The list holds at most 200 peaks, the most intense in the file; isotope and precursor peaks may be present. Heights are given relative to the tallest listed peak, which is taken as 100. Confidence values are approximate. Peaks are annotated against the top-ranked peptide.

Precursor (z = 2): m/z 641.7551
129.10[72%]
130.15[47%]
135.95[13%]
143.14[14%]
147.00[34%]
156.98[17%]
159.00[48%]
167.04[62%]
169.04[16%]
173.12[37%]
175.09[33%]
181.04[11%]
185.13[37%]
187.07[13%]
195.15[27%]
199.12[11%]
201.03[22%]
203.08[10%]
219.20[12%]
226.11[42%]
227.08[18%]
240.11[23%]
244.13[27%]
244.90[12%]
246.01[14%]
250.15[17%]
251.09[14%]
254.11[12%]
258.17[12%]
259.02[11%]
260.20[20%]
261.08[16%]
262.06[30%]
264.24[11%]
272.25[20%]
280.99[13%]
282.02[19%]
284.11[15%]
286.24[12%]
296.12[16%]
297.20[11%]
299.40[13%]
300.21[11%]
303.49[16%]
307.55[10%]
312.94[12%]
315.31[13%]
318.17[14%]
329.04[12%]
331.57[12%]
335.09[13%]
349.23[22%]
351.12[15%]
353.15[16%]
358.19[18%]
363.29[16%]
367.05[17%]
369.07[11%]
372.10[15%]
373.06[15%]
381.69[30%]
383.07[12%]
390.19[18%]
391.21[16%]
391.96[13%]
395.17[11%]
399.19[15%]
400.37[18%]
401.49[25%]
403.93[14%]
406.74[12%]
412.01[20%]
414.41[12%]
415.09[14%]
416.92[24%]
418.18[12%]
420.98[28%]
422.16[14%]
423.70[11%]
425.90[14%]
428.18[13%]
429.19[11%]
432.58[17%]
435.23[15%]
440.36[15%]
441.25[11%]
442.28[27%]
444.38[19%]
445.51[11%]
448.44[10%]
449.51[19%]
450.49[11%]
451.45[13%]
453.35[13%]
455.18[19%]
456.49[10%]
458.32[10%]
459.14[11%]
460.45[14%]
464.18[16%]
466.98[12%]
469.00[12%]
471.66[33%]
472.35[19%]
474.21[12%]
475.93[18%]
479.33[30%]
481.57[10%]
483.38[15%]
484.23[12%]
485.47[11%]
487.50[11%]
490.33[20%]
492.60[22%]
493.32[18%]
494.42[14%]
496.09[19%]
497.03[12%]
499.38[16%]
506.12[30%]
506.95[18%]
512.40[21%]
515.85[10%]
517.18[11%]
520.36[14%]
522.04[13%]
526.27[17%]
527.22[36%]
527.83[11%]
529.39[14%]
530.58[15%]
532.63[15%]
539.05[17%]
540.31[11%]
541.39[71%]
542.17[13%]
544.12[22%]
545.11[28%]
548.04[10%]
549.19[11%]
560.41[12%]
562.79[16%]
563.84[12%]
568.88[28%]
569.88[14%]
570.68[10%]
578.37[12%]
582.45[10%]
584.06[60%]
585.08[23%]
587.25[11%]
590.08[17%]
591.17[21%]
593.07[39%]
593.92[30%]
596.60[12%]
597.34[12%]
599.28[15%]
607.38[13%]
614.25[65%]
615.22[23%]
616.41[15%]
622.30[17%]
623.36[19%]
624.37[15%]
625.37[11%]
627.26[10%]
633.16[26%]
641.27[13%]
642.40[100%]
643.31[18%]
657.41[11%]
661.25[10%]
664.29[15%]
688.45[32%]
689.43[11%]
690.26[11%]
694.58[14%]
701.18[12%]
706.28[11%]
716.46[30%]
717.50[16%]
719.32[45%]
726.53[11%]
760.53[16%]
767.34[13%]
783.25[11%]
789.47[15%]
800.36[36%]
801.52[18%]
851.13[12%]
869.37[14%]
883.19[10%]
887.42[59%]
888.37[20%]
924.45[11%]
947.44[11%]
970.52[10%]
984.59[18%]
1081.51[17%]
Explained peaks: 175.09: y1+, 262.06: y2+, 390.19: y3+, 527.22: y4+, 614.25: y5+, 800.36: y6+, 887.42: y7+, 201.03: b2-H3PO4+, 280.99: b2-H2O+, 593.07: prec-H3PO4++, 159.00: imm(W), 615.22: y5+ isotope, 801.52: y6+ isotope, 888.37: y7+ isotope
Possible identities:
1) MS(ph)PSWSHQSR [99%]
Precursor error: -0.4 ppm; Intensity explained: 12%; Protein match: Radial spoke head protein 4 homolog A (Rsph4a, Q8BYM7); Organism: Mus musculus

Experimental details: Organism: Mus musculus. Note that the instrument was Orbitrap Fusion Lumos. Fragment m/z values are accurate only to about 0.5.